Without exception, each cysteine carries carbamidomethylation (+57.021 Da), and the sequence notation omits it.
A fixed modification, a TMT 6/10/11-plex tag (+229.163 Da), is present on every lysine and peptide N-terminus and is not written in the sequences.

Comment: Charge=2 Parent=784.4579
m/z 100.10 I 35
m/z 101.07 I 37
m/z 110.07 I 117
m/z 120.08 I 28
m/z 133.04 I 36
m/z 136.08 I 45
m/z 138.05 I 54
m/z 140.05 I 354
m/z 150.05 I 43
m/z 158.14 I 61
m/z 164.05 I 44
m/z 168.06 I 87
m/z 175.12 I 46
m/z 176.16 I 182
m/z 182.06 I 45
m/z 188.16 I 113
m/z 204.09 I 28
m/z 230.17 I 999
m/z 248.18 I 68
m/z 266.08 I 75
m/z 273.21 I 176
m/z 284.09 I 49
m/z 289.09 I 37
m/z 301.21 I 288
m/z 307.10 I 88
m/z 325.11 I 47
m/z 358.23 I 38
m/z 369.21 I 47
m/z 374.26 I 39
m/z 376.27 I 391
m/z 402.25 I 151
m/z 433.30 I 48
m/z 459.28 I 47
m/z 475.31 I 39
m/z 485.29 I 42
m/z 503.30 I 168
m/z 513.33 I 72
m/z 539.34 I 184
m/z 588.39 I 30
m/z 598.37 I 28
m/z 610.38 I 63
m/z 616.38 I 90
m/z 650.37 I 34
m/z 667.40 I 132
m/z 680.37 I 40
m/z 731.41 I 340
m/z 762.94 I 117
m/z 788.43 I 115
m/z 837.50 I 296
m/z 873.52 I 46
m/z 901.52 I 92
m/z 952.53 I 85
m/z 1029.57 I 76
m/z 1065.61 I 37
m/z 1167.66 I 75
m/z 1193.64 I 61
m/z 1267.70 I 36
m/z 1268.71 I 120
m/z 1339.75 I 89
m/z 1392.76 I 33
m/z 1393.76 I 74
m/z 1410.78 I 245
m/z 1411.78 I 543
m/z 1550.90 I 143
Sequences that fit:
#1 ATTIDGLQYK (confidence 99%)
Elemental formula: C65[13C]8H120N14[15N]2O21; Calculated monoisotopic mass: 1566.9023 Da; Precursor mass error: -0.7 ppm; Bond coverage: 9 of 9; Order not shown by the fragments: none
Peak assignments: 376.27 y1 | 539.34 y2 | 667.40 y3 | 837.50 y5 | 952.53 y6 | 1065.61 y7 | 1267.70 y9 | 301.21 b1 | 402.25 b2 | 503.30 b3 | 616.38 b4 | 731.41 b5 | 788.43 b6 | 901.52 b7 | 1029.57 b8 | 650.37 y3-NH3 | 485.29 b3-H2O | 598.37 b4-H2O | 273.21 a1 | 374.26 a2 | 475.31 a3 | 588.39 a4 | 873.52 a7 | 101.07 immonium Q | 136.08 immonium Y | 230.17 whole tag

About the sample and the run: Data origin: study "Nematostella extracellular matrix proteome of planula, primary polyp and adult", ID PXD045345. The sample comes from Nematostella vectensis. Experimental condition: material: decellularized mesoglea (extracellular matrix). Digest: trypsin. Analysis was carried out on Q Exactive.